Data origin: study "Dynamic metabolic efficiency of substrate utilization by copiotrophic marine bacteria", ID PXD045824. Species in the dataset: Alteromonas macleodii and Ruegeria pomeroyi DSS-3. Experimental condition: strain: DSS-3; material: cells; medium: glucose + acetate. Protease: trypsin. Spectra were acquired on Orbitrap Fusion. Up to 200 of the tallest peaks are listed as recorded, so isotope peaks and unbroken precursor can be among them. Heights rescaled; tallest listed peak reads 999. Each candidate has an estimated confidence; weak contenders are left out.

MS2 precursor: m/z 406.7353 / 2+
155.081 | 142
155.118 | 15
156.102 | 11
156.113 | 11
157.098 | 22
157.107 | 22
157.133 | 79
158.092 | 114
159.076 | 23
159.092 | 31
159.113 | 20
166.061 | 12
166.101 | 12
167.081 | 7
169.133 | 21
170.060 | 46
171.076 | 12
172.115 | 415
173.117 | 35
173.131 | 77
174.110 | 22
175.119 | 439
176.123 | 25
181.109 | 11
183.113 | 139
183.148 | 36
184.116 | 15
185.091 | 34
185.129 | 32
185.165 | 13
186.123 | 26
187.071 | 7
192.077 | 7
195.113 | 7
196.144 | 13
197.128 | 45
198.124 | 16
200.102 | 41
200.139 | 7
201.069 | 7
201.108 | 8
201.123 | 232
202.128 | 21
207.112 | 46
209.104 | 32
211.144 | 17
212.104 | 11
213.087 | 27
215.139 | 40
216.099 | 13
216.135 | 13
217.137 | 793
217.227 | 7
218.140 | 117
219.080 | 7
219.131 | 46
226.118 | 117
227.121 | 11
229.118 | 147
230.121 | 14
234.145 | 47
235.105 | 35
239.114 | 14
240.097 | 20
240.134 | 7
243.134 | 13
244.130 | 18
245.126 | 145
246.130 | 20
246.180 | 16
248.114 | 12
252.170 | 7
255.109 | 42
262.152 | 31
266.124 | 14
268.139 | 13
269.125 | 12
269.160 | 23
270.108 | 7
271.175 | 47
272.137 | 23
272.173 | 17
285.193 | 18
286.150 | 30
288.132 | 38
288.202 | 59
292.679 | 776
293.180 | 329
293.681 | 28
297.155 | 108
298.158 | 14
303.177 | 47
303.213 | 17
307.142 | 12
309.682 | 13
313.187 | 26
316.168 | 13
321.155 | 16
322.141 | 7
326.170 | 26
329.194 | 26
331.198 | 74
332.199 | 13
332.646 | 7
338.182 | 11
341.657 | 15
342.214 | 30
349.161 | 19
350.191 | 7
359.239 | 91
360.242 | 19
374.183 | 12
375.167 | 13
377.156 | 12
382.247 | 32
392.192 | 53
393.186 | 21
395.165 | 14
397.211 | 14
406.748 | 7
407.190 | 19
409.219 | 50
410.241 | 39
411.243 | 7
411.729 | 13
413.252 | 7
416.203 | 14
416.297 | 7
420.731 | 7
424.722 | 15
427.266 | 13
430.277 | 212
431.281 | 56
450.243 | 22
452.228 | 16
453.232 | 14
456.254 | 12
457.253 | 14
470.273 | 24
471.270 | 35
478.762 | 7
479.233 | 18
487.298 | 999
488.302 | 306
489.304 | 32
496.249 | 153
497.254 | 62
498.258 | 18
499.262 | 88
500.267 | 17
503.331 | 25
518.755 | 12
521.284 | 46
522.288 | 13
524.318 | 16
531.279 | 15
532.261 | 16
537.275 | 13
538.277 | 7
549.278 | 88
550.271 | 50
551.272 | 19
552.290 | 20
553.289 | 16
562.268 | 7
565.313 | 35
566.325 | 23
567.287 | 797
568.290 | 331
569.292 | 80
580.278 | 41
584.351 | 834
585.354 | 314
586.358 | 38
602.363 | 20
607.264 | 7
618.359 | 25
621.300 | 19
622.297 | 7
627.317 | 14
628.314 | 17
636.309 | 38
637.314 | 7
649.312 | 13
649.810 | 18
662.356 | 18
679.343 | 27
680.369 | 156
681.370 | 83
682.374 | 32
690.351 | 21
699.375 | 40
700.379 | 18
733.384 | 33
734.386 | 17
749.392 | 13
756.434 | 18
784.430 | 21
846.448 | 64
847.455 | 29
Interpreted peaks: y1 175.119, y2 288.202, y3 359.239, y4 430.277, y5 487.298, y6 584.351, y6++ 292.679, y7 699.375, y7++ 350.191, b2 229.118, b3 326.170, y1-H2O 157.107, y1-NH3 158.092, y2-NH3 271.175, y3-NH3 342.214, y4-NH3 413.252, y5-NH3 470.273, a2 201.123, int. PG 155.081, int. AL-CO 157.133, int. DP-CO 185.091, int. AL 185.129, int. GAA 200.102, int. DP 213.087, int. PGA 226.118, int. DPG 270.108, int. PGAA 297.155, int. GAAL 313.187, int. PGAAL 410.241, y1 iso1 176.123, int. GAA iso1 201.108, a2 iso1 202.128, int. PGA iso1 227.121, b2 iso1 230.121, y6++ iso1 293.180, y6++ iso2 293.681, int. PGAA iso1 298.158, y3 iso1 360.242, int. PGAAL iso1 411.243, y4 iso1 431.281, y5 iso1 488.302, y5 iso2 489.304, y6 iso1 585.354, y6 iso2 586.358, y7 iso1 700.379
Best match: IDPGAALR - secure, 99%
Modified residues: none | Chemical formula: C35H61N11O11 | Calculated monoisotopic mass: 811.4552 Da | Precursor mass error: +1.0 ppm | Explained intensity: 49% | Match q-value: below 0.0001 | Protein match: Uncharacterized protein (SPO0348, Q5LXE2) | Taxon: Ruegeria pomeroyi | Neutral mass: 811.456 Da
Probably mixed in: MIASFSR (2+, m/z 406.21): y2 262.152, b3 316.168, y3 409.219, y4 496.249, b5 550.271, y5 567.287, y6 680.369